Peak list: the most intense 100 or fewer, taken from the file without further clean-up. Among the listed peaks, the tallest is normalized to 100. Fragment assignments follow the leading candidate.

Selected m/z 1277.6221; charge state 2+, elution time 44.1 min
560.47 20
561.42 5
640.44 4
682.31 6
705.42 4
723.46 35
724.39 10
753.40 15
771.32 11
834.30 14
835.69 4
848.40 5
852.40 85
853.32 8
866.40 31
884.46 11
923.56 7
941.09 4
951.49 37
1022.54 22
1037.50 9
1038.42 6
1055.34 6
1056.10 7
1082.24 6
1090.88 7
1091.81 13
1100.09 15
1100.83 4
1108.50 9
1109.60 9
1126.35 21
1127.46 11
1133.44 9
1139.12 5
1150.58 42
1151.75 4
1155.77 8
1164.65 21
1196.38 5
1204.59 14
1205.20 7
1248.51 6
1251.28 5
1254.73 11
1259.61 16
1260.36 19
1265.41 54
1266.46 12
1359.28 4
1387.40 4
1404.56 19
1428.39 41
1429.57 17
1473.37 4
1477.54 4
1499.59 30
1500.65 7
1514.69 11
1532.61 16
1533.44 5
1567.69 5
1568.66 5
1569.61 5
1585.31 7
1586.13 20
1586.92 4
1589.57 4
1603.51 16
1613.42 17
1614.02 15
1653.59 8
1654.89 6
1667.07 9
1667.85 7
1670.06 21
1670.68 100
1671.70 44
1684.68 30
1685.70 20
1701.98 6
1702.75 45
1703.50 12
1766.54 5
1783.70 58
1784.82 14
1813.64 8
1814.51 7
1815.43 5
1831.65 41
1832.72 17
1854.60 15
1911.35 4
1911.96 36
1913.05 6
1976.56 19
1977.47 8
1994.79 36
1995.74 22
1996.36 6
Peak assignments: 560.47 is y5 | 723.46 is y6 | 852.40 is y7 | 951.49 is y8 | 1022.54 is y9 | 1150.58 is y10 | 1265.41 is y11 | 1428.39 is y12 | 1499.59 is y13 | 1613.42 is y14 | 1670.68 is y15 | 1783.70 is y16 | 1854.60 is y17 | 1911.96 is y18 | 1100.09 is y21(2+) | 1164.65 is y22(2+) | 771.32 is b8 | 884.46 is b9 | 1055.34 is b11 | 1126.35 is b12 | 1404.56 is b14 | 1532.61 is b15 | 1603.51 is b16 | 1702.75 is b17 | 1831.65 is b18 | 1994.79 is b19 | 705.42 is y6-H2O | 834.30 is y7-H2O | 1133.44 is y10-NH3 | 1248.51 is y11-NH3 | 1653.59 is y15-NH3 | 682.31 is b7-H2O | 753.40 is b8-H2O | 866.40 is b9-H2O | 923.56 is b10-H2O | 1037.50 is b11-H2O | 1108.50 is b12-H2O | 1109.60 is b12-NH3 | 1387.40 is b14-NH3 | 1514.69 is b15-H2O | 1684.68 is b17-H2O | 1813.64 is b18-H2O | 561.42 is y5 M+1 | 724.39 is y6 M+1 | 853.32 is y7 M+1 | 1127.46 is b12 M+1 | 1151.75 is y10 M+1 | 1266.46 is y11 M+1 | 1429.57 is y12 M+1 | 1500.65 is y13 M+1 | 1533.44 is b15 M+1 | 1671.70 is y15 M+1 | 1784.82 is y16 M+1 | 1814.51 is b18-H2O M+1 | 1832.72 is b18 M+1 | 1913.05 is y18 M+1 | 1995.74 is b19 M+1
Potential peptides:
1. LIEGTEGALGNAYDQAVEYGENLK | almost certain
Species: Acetobacterium wieringae
Neutral mass: 2553.230 Da
Stretches of unproven order: G4-E6, G20-K24

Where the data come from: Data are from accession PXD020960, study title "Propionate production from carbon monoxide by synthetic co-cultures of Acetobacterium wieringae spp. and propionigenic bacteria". Species in the dataset: Acetobacterium wieringae and Anaerotignum neopropionicum DSM 3847. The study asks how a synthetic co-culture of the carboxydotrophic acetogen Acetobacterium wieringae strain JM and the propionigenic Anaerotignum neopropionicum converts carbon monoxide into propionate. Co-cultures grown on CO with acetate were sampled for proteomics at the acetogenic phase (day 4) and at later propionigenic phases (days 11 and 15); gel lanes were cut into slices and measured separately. The protein sample was treated with trypsin for digestion. Spectra from LTQ Orbitrap, fragmentation method CID. Fragments were measured at unit resolution, so match them within 0.5 m/z.